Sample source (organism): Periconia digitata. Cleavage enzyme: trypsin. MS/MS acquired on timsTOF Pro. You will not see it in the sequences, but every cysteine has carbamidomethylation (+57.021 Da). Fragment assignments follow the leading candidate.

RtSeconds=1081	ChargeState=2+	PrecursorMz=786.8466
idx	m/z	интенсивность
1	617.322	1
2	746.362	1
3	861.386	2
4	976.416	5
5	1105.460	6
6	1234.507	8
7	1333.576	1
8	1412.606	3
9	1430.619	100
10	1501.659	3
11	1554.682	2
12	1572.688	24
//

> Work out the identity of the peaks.
- y12, 1430.62
- precursor, 1572.69
- y10, 1234.51
- y9, 1105.46
- y8, 976.42
- y13, 1501.66
- y12-H2O, 1412.61
- y7, 861.39
- y5, 617.32
- y6, 746.36
- y11, 1333.58

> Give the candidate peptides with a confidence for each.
{"AAPVEEDDEEAELR": "99%"}

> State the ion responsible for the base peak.
m/z: 1430.619 | Ion: y12 | Description: the last 12 residues (PVEEDDEEAELR), charge 1+